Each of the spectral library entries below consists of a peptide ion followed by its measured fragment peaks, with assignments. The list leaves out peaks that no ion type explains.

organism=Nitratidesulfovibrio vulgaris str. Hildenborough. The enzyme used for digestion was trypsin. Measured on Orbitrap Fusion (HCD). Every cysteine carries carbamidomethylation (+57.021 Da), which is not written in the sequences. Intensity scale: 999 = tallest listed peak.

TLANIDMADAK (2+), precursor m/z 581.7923
129.103, 342 = y1-H2O
147.113, 31 = y1
186.088, 44 = int AN
187.145, 999 = a2
200.140, 31 = y2-H2O
215.140, 316 = b2
218.151, 139 = y2
333.179, 34 = y3
404.216, 49 = y4
414.203, 33 = int ANID
535.257, 126 = y5
650.285, 271 = y6
763.371, 91 = y7
877.411, 217 = y8
948.450, 566 = y9
Reliability: 99%

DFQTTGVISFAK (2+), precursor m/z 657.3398
101.071, 144 = Q immonium
120.081, 151 = F immonium
147.113, 111 = y1
235.109, 999 = a2
263.104, 107 = b2
452.252, 328 = y4
517.289, 343 = y10-H2O++
565.337, 158 = y5
721.426, 431 = y7
822.474, 458 = y8
923.526, 631 = y9
Reliability: 99%